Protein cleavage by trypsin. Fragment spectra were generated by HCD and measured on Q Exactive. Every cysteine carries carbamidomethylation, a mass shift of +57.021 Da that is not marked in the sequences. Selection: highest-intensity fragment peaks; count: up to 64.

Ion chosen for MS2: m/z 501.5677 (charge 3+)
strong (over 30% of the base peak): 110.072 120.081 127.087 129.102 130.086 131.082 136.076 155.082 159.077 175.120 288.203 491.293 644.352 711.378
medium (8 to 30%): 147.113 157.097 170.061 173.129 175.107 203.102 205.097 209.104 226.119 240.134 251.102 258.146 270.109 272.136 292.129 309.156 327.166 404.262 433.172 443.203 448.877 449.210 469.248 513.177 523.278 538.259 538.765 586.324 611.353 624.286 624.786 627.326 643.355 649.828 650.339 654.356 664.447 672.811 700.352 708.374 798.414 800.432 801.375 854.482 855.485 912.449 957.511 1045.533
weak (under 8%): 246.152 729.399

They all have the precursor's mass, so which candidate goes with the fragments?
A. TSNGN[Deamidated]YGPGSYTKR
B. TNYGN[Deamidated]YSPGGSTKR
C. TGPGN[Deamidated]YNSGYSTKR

Option C, TGPGN[Deamidated]YNSGYSTKR. The b and y ion matches total 4 for A, 4 for B and 12 for C.

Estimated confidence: fairly high, 95%
Peak labels: 131.082 a2, 136.076 immonium Y, 159.077 b2, 175.120 y1, 246.152 y4++, 270.109 internal PGN[Deamidated], 404.262 y3, 433.172 internal PGN[Deamidated]Y, 448.877 y12+++, 449.210 y12+++ M+1, 491.293 y4, 538.259 y9++, 538.765 y9++ M+1, 624.286 y11++, 624.786 y11++ M+1, 654.356 y5, 672.811 y12++, 711.378 y6, 798.414 y7, 912.449 y8